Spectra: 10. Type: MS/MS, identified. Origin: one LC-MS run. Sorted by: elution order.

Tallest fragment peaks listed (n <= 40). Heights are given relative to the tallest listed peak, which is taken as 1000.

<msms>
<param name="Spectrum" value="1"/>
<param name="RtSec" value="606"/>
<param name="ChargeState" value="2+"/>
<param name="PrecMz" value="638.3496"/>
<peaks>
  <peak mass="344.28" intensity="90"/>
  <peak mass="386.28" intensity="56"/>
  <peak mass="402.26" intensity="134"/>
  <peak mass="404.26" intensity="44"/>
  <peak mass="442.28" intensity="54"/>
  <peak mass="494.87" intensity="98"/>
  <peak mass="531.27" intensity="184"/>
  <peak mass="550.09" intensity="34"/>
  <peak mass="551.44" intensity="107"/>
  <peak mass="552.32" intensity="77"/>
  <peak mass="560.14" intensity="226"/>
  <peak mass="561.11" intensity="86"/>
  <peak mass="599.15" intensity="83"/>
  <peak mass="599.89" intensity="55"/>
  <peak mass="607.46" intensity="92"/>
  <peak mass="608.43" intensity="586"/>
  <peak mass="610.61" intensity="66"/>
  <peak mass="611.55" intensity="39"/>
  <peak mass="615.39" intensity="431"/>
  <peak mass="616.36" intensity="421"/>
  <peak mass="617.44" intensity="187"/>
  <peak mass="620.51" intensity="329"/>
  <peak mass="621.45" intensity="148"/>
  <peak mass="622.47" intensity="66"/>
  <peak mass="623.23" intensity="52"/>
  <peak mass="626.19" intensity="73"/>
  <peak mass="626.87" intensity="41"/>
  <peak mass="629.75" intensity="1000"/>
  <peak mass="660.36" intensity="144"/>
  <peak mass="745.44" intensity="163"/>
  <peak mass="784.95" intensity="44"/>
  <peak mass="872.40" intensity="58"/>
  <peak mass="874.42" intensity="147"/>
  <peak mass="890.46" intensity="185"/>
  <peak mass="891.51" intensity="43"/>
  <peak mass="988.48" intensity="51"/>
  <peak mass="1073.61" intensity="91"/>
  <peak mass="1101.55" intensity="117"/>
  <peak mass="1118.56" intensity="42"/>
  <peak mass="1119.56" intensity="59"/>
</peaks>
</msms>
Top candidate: [TMT6plex]-RTEEENLR
Confidence: near certain
Other possibilities: none in contention
Mods: a TMT 6/10/11-plex tag on the N-terminus; Intensity explained: 43%; From protein: Cellular tumor antigen p53 (TP53, P04637); Species: Homo sapiens
Peak annotations: 629.75 [precursor-H2O++]; 890.46 [y7]; 531.27 [y4]; 745.44 [b4]; 874.42 [b5]; 660.36 [y5]; 402.26 [y3]; 1101.55 [b7]; 551.44 [b7++]; 494.87 [b6++]; 1073.61 [a7]; 872.40 [y7-H2O]; 386.28 [b1]; 988.48 [b6]; 891.51 [y7 isotope]

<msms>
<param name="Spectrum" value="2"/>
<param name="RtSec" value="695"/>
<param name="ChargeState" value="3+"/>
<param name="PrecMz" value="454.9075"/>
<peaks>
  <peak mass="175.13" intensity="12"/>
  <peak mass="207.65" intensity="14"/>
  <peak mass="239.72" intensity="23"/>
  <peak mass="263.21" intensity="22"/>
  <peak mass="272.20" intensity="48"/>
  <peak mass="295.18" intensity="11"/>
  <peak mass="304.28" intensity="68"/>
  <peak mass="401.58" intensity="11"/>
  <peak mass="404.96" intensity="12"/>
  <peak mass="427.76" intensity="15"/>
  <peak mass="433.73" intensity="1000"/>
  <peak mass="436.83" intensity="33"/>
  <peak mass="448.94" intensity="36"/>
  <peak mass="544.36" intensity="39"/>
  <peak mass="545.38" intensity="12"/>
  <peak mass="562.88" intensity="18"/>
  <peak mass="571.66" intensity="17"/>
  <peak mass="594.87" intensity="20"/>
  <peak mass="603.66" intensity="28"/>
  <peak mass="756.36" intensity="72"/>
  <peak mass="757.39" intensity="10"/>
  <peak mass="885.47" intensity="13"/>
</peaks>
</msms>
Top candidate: [TMT6plex]-SLNPDEM[Oxidation]RR
Confidence: very likely
Other possibilities: none in contention
Mods: a TMT 6/10/11-plex tag on the N-terminus and oxidation on M7; Intensity explained: 19%; From protein: Importin subunit alpha-5 (KPNA1, P52294); Species: Homo sapiens
Peak annotations: 756.36 [b5]; 304.28 [y4++]; 544.36 [b3]; 448.94 [precursor-H2O+++]; 239.72 [y3++]; 594.87 [b8++]; 885.47 [b6]; 545.38 [b3 isotope]; 757.39 [b5 isotope]

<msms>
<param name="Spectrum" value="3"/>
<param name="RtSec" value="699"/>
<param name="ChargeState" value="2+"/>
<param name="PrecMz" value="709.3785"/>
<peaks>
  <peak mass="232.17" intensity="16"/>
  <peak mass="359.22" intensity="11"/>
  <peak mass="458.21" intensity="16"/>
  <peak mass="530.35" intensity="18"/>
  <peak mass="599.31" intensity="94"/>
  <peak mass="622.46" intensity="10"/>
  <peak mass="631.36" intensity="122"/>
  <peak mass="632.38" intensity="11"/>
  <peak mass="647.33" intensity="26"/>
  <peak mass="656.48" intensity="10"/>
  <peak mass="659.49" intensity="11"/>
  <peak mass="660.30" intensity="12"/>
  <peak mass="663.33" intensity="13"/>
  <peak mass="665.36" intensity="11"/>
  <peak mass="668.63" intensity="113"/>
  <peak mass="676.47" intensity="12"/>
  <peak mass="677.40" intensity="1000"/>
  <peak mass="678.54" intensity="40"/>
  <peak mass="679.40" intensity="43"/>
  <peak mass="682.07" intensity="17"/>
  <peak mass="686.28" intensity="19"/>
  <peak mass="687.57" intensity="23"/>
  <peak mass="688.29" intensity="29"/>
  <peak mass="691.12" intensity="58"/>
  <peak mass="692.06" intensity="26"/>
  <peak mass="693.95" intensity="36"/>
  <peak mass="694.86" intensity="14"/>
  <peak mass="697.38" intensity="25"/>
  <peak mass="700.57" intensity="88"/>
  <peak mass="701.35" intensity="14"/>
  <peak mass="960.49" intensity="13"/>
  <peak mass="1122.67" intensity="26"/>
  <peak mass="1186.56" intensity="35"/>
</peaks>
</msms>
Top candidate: [TMT6plex]-EM[Oxidation]ANLRPEGR
Confidence: very likely
Other possibilities: none in contention
Mods: a TMT 6/10/11-plex tag on the N-terminus and oxidation on M2; Intensity explained: 8%; From protein: Rab3 GTPase-activating protein catalytic subunit (RAB3GAP1, Q15042); Species: Homo sapiens
Peak annotations: 700.57 [precursor-H2O++]; 1186.56 [b8]; 458.21 [y4]; 960.49 [b6]; 359.22 [b1]

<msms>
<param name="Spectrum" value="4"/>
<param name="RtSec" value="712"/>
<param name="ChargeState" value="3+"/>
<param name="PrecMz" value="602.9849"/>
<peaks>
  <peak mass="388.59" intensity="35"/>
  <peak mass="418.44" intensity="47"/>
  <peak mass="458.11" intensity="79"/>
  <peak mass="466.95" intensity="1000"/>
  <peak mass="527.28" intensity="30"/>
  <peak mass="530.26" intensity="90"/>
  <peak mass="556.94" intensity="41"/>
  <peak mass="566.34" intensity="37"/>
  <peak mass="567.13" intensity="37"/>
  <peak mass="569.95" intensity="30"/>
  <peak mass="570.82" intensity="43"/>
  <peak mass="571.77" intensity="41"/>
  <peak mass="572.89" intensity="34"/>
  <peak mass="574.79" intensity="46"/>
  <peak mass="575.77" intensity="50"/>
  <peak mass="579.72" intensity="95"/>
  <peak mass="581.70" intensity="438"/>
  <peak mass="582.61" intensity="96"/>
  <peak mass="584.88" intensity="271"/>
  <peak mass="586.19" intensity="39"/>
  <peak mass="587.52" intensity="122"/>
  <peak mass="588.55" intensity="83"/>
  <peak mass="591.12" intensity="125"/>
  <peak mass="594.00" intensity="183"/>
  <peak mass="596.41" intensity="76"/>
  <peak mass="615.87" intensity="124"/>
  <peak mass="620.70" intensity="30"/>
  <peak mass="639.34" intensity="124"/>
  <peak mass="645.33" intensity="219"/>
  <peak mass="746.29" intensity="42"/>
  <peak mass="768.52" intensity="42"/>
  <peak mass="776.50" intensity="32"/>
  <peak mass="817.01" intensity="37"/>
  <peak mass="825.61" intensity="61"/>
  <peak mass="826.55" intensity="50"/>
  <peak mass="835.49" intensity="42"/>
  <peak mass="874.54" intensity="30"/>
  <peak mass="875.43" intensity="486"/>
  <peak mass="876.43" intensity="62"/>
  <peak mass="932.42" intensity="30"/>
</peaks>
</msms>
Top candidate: [TMT6plex]-GAGDDTEPPAAPARPR
Confidence: near certain
Other possibilities: none in contention
Mods: a TMT 6/10/11-plex tag on the N-terminus; Intensity explained: 60%; From protein: Voltage-dependent calcium channel beta subunit-associated regulatory protein (CBARP, Q8N350); Species: Homo sapiens
Peak annotations: 466.95 [y9++]; 875.43 [b7]; 581.70 [y11++]; 645.33 [b5]; 639.34 [y12++]; 530.26 [b4]; 596.41 [y5]; 876.43 [b7 isotope]; 418.44 [y8++]; 570.82 [b10++]; 746.29 [b6]; 835.49 [y8]; 768.52 [b14++]; 817.01 [b15++]

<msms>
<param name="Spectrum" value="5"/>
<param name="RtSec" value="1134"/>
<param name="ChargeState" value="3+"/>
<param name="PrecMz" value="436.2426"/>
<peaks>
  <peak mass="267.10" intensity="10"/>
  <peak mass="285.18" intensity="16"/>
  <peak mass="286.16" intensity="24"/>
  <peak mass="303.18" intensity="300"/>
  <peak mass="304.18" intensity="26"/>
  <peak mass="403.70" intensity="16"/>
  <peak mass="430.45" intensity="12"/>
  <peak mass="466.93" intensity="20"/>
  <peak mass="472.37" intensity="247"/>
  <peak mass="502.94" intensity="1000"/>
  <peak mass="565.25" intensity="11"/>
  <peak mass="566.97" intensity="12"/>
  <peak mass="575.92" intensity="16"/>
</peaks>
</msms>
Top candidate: [TMT6plex]-ERNIFDQR
Confidence: very likely
Other possibilities: none in contention
Mods: a TMT 6/10/11-plex tag on the N-terminus; Intensity explained: 78%; From protein: Glutathione synthetase (GSS, P48637); Species: Homo sapiens
Peak annotations: 502.94 [b6++]; 303.18 [y2]; 286.16 [y2-NH3]; 565.25 [y4]

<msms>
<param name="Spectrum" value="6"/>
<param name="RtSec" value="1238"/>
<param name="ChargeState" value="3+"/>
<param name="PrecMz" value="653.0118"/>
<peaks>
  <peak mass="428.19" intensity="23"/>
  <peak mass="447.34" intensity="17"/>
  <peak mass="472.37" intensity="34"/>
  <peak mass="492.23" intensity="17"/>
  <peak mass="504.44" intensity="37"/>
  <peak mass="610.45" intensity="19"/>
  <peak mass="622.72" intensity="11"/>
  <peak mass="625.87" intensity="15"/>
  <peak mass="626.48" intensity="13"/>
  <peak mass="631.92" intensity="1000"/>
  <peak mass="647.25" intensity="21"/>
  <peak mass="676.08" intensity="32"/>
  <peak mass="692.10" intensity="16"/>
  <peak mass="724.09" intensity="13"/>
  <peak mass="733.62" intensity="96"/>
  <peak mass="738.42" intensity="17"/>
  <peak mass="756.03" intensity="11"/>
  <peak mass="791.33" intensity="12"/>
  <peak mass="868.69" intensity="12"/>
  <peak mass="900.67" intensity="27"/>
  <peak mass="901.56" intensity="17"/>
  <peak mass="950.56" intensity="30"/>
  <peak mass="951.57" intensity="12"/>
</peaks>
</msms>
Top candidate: [TMT6plex]-M[Oxidation]DDREDLVYQAK[TMT6plex]
Confidence: near certain
Other possibilities: none in contention
Mods: a TMT 6/10/11-plex tag on the N-terminus, oxidation on M1 and a TMT 6/10/11-plex tag on K12; Intensity explained: 15%; From protein: 14-3-3 protein epsilon (YWHAE, P62258); Species: Homo sapiens
Peak annotations: 733.62 [y10++]; 504.44 [b6++]; 676.08 [y9++]; 950.56 [y6]; 647.25 [precursor-H2O+++]; 951.57 [y6 isotope]

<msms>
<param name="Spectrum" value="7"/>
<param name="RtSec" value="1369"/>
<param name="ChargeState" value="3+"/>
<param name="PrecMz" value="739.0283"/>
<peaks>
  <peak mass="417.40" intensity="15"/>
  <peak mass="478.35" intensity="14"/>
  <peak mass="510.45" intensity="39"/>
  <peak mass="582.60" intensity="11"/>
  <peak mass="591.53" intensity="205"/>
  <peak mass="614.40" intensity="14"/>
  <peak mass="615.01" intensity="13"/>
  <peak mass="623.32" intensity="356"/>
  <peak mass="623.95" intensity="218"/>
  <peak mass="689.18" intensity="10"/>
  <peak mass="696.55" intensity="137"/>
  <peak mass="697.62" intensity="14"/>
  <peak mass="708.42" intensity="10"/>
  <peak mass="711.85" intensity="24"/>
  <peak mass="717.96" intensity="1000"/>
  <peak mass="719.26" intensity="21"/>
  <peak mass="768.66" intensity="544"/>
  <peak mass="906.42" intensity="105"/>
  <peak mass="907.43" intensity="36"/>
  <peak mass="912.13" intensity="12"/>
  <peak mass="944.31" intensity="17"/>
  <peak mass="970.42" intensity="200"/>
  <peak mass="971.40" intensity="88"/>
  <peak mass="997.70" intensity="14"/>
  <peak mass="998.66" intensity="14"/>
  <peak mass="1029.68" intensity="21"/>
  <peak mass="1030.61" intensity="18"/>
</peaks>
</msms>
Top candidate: [TMT6plex]-EYWM[Oxidation]DPEGEM[Oxidation]K[TMT6plex]PGR
Confidence: very likely
Other possibilities: none in contention
Mods: a TMT 6/10/11-plex tag on the N-terminus, oxidation on M4, oxidation on M10 and a TMT 6/10/11-plex tag on K11; Intensity explained: 22%; From protein: Activated RNA polymerase II transcriptional coactivator p15 (SUB1, P53999); Species: Homo sapiens
Peak annotations: 623.32 [y9++]; 970.42 [b5]; 971.40 [b5 isotope]; 510.45 [y7++]

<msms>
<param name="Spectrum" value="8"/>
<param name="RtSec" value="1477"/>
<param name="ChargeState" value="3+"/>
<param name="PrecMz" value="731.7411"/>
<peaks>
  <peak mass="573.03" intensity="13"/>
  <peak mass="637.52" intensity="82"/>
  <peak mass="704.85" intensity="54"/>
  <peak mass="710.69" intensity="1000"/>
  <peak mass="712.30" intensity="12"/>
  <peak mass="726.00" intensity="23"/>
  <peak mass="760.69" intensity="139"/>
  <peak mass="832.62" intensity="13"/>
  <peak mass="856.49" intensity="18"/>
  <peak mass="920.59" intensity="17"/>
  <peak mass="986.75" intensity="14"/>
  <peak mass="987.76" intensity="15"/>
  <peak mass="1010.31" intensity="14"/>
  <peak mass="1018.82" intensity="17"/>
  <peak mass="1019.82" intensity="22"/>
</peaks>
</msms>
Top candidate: [TMT6plex]-TITM[Oxidation]LDEQK[TMT6plex]EQLNR
Confidence: very likely
Other possibilities: none in contention
Mods: a TMT 6/10/11-plex tag on the N-terminus, oxidation on M4 and a TMT 6/10/11-plex tag on K9; Intensity explained: 7%; From protein: Synaptosomal-associated protein 23 (SNAP23, O00161); Species: Homo sapiens
Peak annotations: 637.52 [y8++]; 726.00 [precursor-H2O+++]

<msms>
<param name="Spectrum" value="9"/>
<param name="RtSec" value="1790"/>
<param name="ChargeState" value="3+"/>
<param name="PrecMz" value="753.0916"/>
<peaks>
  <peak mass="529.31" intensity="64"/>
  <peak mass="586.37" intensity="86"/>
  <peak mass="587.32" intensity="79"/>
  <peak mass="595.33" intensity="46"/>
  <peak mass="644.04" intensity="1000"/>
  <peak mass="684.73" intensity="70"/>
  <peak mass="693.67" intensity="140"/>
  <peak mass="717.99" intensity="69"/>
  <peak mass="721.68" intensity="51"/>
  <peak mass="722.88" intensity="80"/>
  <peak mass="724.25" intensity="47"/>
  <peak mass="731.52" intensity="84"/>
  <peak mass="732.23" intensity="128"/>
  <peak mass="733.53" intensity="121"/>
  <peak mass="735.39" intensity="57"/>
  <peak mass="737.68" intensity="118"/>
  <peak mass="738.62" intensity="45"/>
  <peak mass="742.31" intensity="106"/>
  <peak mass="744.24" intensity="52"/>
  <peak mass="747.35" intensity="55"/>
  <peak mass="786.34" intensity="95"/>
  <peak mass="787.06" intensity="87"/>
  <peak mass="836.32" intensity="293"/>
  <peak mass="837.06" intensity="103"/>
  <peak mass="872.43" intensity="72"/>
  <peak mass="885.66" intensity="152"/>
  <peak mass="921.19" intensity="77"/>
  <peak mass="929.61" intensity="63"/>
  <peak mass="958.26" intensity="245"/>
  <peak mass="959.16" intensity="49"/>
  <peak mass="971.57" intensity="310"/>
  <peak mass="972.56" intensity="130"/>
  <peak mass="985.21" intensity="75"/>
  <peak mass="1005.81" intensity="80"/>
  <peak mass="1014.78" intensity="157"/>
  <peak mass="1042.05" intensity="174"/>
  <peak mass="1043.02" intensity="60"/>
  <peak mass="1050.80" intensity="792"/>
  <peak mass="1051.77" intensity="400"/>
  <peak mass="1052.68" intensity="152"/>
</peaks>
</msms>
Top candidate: [TMT6plex]-LGGEGGK[TMT6plex]GGDVWVVAQNR
Confidence: near certain
Other possibilities: none in contention
Mods: a TMT 6/10/11-plex tag on the N-terminus and a TMT 6/10/11-plex tag on K7; Intensity explained: 49%; From protein: GTP-binding protein 10 (GTPBP10, A4D1E9); Species: Homo sapiens
Peak annotations: 644.04 [b10++]; 971.57 [y8]; 836.32 [b13++ or y14++]; 958.26 [y17++]; 1042.05 [b17++]; 885.66 [b14++]; 693.67 [b11++]; 972.56 [y8 isotope]; 786.34 [b12++]; 586.37 [b4 or b9++]; 985.21 [b16++]; 872.43 [y7]; 529.31 [b7++]; 929.61 [y16++]; 747.35 [precursor-H2O+++]

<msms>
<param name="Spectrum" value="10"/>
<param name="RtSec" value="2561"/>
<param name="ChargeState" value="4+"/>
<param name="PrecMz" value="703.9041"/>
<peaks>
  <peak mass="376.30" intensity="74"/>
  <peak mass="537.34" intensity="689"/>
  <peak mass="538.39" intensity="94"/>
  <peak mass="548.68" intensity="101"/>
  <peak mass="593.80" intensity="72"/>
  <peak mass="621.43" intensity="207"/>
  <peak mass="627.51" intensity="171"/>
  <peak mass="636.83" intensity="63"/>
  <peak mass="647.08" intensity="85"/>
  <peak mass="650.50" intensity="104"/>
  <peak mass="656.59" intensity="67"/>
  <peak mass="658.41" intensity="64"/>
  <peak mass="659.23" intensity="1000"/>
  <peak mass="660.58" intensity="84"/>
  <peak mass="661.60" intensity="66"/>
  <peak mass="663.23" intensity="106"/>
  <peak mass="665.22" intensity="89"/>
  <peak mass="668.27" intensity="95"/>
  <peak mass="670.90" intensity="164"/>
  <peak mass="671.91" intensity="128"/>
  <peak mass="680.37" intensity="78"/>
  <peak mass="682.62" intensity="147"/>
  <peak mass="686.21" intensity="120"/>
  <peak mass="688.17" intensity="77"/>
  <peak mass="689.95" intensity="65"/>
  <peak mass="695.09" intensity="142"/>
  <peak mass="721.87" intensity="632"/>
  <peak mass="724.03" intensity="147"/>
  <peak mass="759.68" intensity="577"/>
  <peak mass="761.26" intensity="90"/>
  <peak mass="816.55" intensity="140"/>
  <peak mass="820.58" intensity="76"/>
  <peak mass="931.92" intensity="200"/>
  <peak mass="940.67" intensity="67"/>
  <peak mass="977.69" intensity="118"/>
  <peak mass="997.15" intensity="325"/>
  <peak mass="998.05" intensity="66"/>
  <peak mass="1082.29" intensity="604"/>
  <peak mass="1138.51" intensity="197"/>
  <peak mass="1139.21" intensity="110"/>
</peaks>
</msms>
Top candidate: [TMT6plex]-EM[Oxidation]AGDNK[TMT6plex]LLGQFTLIGIPPAPR
Confidence: very likely
Other possibilities: none in contention
Mods: a TMT 6/10/11-plex tag on the N-terminus, oxidation on M2 and a TMT 6/10/11-plex tag on K7; Intensity explained: 33%; From protein: Stress-70 protein, mitochondrial (HSPA9, P38646); Species: Homo sapiens
Peak annotations: 537.34 [y5]; 1082.29 [b16++]; 997.15 [b14++]; 1138.51 [b17++]; 724.03 [b9++]; 816.55 [b11++]; 650.50 [y6]; 538.39 [y5 isotope]; 820.58 [y8]; 940.67 [b13++]

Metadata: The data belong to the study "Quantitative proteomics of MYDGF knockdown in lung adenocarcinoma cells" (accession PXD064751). The sample under study is from Homo sapiens. Proteolysis was carried out with trypsin. The fragmentation method was CID, and the measurements were made on Orbitrap Fusion Lumos. Low-resolution MS/MS; allow 0.5 m/z on fragment masses.